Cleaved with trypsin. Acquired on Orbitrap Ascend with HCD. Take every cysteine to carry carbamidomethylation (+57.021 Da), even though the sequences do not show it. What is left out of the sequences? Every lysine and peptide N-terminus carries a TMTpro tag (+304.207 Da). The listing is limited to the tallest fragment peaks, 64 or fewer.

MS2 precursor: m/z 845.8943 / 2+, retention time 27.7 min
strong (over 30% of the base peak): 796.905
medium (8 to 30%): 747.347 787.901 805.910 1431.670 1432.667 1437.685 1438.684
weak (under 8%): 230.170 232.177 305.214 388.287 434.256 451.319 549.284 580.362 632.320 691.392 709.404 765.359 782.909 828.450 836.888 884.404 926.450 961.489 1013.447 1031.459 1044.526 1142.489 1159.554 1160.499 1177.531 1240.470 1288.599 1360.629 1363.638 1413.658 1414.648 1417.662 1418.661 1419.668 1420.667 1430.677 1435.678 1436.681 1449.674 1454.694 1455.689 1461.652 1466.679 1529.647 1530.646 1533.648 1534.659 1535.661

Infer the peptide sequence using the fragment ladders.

Since the precursor at m/z 845.8943 has charge 2+, its neutral mass is 1689.774 Da.

With water plus a proton (19.018) as the starting point, the y ladder from the C-terminus reads:
y1 451.319: +432.301 = K(+304.21)
y2 580.362: +129.043 = E
y3 709.404: +129.042 = E
y5 961.489: +252.085 = possibly D + H
Mass difference, last y ion to MH+: 729.29 = a stretch that the mass alone does not identify

For the b series, read from the N-terminus and start from a proton (1.007):
b1 434.256: +433.249 = E with the terminal +304.21
b2 549.284: +115.028 = D
b 1240.470: +691.186 = a stretch that the mass alone does not identify
From the final b ion to the full peptide (MH+, water subtracted): 432.30 = K(+304.21)

b 549.284 plus y 961.489 differs from the neutral mass plus two protons by 181.02 = T(+79.97)

From these steps alone: EDT(ph)(252.085 Da)EEK.

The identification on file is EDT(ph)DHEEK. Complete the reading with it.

DH weighs 252.086, for the gap of 252.085.
Peptide mass: 1689.774 Da (calculated).

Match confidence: very strong, 99%
Peak annotations:
796.905 prec-H3PO4^2+
747.347 b4-H3PO4
549.284 b2
451.319 y1
961.489 y5
632.320 b3-H3PO4
1044.526 y6-H3PO4
580.362 y2
836.888 prec-H2O^2+
709.404 y3
434.256 b1
1013.447 b6-H3PO4
1159.554 y7-H3PO4
305.214 whole tag
884.404 b5-H3PO4
1240.470 b7
828.450 y4-H2O
691.392 y3-H2O